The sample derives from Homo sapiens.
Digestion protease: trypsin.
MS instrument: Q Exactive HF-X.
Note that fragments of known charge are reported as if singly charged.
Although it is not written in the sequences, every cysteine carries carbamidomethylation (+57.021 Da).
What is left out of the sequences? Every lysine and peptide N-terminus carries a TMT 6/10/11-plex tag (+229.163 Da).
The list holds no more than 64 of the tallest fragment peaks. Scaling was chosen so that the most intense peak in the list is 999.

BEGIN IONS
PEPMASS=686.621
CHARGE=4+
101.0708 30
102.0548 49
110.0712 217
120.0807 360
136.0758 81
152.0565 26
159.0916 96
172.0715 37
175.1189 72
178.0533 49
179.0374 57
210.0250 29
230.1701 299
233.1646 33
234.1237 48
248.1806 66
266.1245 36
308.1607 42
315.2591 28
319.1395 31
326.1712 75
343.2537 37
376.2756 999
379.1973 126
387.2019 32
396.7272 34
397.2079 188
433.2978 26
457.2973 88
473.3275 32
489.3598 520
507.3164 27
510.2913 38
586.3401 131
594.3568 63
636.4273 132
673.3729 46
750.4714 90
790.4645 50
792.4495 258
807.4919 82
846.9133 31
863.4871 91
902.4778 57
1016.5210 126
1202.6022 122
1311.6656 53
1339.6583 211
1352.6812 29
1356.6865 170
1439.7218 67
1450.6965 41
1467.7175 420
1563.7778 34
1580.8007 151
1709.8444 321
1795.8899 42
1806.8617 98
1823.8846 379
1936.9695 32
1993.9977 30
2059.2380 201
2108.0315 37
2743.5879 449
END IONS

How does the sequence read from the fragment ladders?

The precursor's neutral mass is 2742.455 Da, given m/z 686.621 and charge 4+.

Beginning at water plus a proton (19.018), read the y ions from the C-terminus:
y1 376.2756: +357.2578 = K(+229.16)
y2 489.3598: +113.0842 = L/I
y3 636.4273: +147.0675 = F
y4 750.4714: +114.0441 = N
y5 807.4919: +57.0205 = G
Delta mass, final y ion to intact peptide (MH+): 1935.97 = an open gap

b-ion series, N-terminus onward, starting at 1.007 (a proton):
b1 343.2537: +342.2464 = L/I with the terminal +229.16
b2 457.2973: +114.0436 = N
b3 586.3401: +129.0428 = E
b4 673.3729: +87.0328 = S
b6 902.4778: +229.1049 = a gap consistent with Q + T
b7 1016.5210: +114.0432 = N
b8 1202.6022: +186.0812 = W
b9 1339.6583: +137.0561 = H
b10 1467.7175: +128.0592 = Q
b11 1580.8007: +113.0832 = L/I
b12 1709.8444: +129.0437 = E
b13 1823.8846: +114.0402 = N
b14 1936.9695: +113.0849 = L/I
b15 1993.9977: +57.0282 = G
b16 2108.0315: +114.0338 = N
Remaining mass between the last b ion and MH+ - H2O: 617.42 = an open gap

These singly charged ions give only part of the sequence: LNES[229.1049]NWHQLENLGNFLK. Read L as L or I.

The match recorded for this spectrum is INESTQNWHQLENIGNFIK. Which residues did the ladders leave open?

229.1049: TQ, 229.106 by calculation
The whole peptide comes to 2742.450 Da, against 2742.455 measured.

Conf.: firm, 99%
Peaks accounted for: 376.2756 = y1; 489.3598 = y2; 636.4273 = y3; 750.4714 = y4; 807.4919 = y5; 343.2537 = b1; 457.2973 = b2; 586.3401 = b3; 673.3729 = b4; 902.4778 = b6; 1016.5210 = b7; 1202.6022 = b8; 1339.6583 = b9; 1467.7175 = b10; 1580.8007 = b11; 1709.8444 = b12; 1823.8846 = b13; 1936.9695 = b14; 1993.9977 = b15; 2108.0315 = b16; 790.4645 = y5-NH3; 1450.6965 = b10-NH3; 1563.7778 = b11-NH3; 846.9133 = b12-NH3^2; 1806.8617 = b13-NH3; 315.2591 = a1; 1311.6656 = a9; 1439.7218 = a10; 1795.8899 = a13; 172.0715 = int. GN; 266.1245 = int. HQ; 319.1395 = int. GNF; 101.0708 = Imm-Q; 102.0548 = Imm-E; 110.0712 = Imm-H; 120.0807 = Imm-F; 159.0916 = Imm-W; 230.1701 = whole tag